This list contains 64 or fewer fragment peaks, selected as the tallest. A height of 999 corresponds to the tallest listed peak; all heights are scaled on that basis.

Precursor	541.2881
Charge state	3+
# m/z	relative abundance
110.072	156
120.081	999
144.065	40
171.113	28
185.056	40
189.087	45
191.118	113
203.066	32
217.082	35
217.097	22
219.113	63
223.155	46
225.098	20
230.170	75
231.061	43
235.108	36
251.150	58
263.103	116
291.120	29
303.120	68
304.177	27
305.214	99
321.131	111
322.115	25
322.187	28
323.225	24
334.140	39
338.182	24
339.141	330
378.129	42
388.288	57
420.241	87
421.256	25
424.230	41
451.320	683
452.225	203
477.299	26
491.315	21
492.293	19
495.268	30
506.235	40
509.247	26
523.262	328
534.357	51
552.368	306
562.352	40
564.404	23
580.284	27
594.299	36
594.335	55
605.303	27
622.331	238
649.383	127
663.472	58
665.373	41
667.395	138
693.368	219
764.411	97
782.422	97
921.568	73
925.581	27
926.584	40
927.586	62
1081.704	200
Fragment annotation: 451.320: y1; 552.368: y2; 667.395: y3; 782.422: y4; 339.141: b3; 452.225: b4; 523.262: b5; 622.331: b6; 693.368: b7; 534.357: y2-18; 649.383: y3-18; 764.411: y4-18; 185.056: b2-17; 321.131: b3-18; 322.115: b3-17; 506.235: b5-17; 605.303: b6-17; 338.182: b7-18^2; 424.230: a4; 495.268: a5; 594.335: a6; 665.373: a7; 171.113: int AV; 189.087: int DT-28; 191.118: int AF-28; 203.066: int DD-28; 217.082: int DT; 219.113: int AF; 223.155: int HI-28; 225.098: int SH; 231.061: int DD; 235.108: int FD-28; 251.150: int HI; 263.103: int FD; 322.187: int HIA; 334.140: int AFD; 378.129: int FDD; 421.256: int HIAV; 110.072: H immonium; 120.081: F immonium; 305.214: tag ion
Candidate peptides: {"NSHIAVAFDDTK[+304.2071]": "high, 99%"}
PTMs: a TMTpro tag on K12 | Matched intensity: 83% | Bond coverage: 9 of 11 | From protein: Laminin subunit alpha-2 (LAMA2, A0A9F5ICV6) | Organism: Python bivittatus | Measured neutral mass: 1620.842 Da

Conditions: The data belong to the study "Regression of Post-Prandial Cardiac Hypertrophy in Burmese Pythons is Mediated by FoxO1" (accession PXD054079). Species: Python bivittatus. Experimental condition: material: heart ventricle tissue; mixed: pooled feeding timepoints (TMT multiplex). Digestion protease: trypsin. The experiment used Q Exactive HF-X as its mass spectrometer. Processing: isotope clusters collapsed and converted to charge 1; other peaks left as measured.